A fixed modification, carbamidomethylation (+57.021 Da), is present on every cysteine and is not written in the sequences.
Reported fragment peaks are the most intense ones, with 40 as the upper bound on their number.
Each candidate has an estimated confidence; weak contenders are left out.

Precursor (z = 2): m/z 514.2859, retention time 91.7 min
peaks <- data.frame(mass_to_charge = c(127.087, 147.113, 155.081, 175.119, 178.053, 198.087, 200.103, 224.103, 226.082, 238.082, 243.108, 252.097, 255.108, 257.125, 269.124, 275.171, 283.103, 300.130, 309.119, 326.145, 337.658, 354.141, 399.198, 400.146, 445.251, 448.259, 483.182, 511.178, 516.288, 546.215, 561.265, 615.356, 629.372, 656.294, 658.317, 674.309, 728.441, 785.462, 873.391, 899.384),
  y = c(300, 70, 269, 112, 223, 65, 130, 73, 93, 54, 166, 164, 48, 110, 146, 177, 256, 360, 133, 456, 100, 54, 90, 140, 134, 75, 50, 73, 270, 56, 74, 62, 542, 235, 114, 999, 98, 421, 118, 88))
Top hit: [+43.0058]-AQGVLAAQAR
Confidence: medium, 80%
Competing matches: anything else, very low, 20%
Neutral mass: 1026.557 Da
Fragment ions: 175.119 -> y1, 226.082 -> b2-NH3, 243.108 -> b2, 283.103 -> b3-NH3, 300.130 -> b3, 399.198 -> b4, 445.251 -> y4, 516.288 -> y5, 629.372 -> y6, 728.441 -> y7, 785.462 -> y8

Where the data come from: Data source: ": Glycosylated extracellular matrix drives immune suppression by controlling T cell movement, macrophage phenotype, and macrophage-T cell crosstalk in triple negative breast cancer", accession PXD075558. The sample comes from Homo sapiens. Proteins were digested with trypsin. These spectra were measured on Q Exactive.